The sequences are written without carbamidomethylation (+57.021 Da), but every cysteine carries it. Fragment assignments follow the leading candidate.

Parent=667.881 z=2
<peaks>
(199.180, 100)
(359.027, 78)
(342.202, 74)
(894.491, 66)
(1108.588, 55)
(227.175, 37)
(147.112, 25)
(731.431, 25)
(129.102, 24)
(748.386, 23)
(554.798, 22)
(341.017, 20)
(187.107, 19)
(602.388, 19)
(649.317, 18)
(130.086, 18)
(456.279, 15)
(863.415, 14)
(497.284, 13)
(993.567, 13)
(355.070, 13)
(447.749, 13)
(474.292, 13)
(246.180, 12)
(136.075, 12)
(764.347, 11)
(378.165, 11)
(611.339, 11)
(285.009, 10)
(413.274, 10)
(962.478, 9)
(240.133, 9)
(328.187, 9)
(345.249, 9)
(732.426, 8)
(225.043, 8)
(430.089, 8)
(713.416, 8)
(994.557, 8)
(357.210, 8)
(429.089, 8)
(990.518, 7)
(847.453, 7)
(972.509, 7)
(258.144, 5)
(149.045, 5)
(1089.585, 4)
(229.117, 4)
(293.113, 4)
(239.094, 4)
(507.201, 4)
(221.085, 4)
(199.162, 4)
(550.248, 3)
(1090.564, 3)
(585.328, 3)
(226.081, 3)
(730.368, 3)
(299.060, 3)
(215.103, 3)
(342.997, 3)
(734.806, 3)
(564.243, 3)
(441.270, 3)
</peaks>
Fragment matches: y1+ = 147.112 | y2+ = 246.180 | y3+ = 345.249 | y4+ = 474.292 | y5+ = 602.388 | y6+ = 731.431 | y7+ = 894.491 | y7++ = 447.749 | y8+ = 993.567 | y8++ = 497.284 | y9+ = 1108.588 | y9++ = 554.798 | y10++ = 611.339 | b2+ = 227.175 | b3+ = 342.202 | b4+ = 441.270 | b8+ = 990.518 | b9+ = 1089.585 | y1-H2O+ = 129.102 | y1-NH3+ = 130.086 | y4-H2O+ = 456.279 | y6-H2O+ = 713.416 | y6-H2O++ = 357.210 | y9-H2O+ = 1090.564 | b8-H2O+ = 972.509 | a2+ = 199.180 | a4+ = 413.274 | DV-CO internal = 187.107 | DV internal = 215.103 | LD internal = 229.117 | EK-H2O internal = 240.133 | EK internal = 258.144 | YE internal = 293.113 | LDV internal = 328.187 | DVY internal = 378.165 | YEKE internal = 550.248 | immonium Y = 136.075
Peptide matches:
1. LLDVYEKEVVK (99%)
Molecular formula: C62H103N13O19
Monoisotopic mass: 1333.7493 Da
Intensity explained: 71%
Bonds covered: 10 of 10
Source protein: F-box only protein 17 (FBXO17, Q96EF6)
Protein positions: 203-213
Taxon: Homo sapiens
Order not shown by the fragments: none

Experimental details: The biological source of the sample is Homo sapiens. The peptides come from proteins digested with trypsin. The data were collected using HCD fragmentation.